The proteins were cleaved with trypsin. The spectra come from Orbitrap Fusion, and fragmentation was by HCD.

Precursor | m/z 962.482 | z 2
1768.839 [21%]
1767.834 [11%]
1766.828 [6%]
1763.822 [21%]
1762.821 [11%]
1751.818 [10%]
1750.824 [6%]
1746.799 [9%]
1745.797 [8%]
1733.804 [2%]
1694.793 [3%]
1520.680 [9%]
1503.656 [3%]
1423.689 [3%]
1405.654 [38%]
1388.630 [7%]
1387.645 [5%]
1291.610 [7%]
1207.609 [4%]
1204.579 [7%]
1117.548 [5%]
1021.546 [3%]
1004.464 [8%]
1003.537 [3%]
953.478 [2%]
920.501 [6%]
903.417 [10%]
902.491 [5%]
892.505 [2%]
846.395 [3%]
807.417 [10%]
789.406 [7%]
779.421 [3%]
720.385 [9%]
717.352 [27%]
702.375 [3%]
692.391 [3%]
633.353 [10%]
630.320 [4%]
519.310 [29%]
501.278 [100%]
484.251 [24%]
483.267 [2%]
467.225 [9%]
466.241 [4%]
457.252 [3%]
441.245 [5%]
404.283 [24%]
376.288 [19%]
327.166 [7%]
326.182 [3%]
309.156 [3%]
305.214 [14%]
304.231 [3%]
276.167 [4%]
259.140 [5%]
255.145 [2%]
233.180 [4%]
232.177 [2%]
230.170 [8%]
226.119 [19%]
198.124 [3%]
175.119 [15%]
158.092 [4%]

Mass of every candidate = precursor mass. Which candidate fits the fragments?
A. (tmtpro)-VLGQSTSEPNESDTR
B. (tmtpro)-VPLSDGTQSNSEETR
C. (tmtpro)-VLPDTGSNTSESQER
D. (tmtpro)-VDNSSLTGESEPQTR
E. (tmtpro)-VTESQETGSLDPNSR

Option D. Totals of matched b and y ions: 4 for A, 4 for B, 3 for C, 22 for D and 3 for E.

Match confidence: high
Interpreted peaks: [(158.092, "y1-NH3"), (175.119, "y1"), (198.124, "internal PQ-CO"), (226.119, "internal PQ"), (259.140, "y2-NH3"), (276.167, "y2"), (305.214, "cleaved tag"), (309.156, "internal PQT-H2O"), (327.166, "internal PQT"), (376.288, "a1"), (404.283, "b1"), (483.267, "y4-H2O"), (484.251, "y4-NH3"), (501.278, "y4"), (519.310, "b2"), (630.320, "y5"), (633.353, "b3"), (692.391, "a4"), (702.375, "b4-H2O"), (717.352, "y6"), (720.385, "b4"), (779.421, "a5"), (789.406, "b5-H2O"), (807.417, "b5"), (846.395, "y7"), (892.505, "a6"), (902.491, "b6-H2O"), (903.417, "y8"), (920.501, "b6"), (953.478, "precursor-H2O 2+"), (1003.537, "b7-H2O"), (1004.464, "y9"), (1021.546, "b7"), (1117.548, "y10"), (1204.579, "y11"), (1207.609, "b9"), (1291.610, "y12"), (1387.645, "y13-H2O"), (1388.630, "y13-NH3"), (1405.654, "y13"), (1423.689, "b11"), (1503.656, "y14-NH3"), (1520.680, "y14")]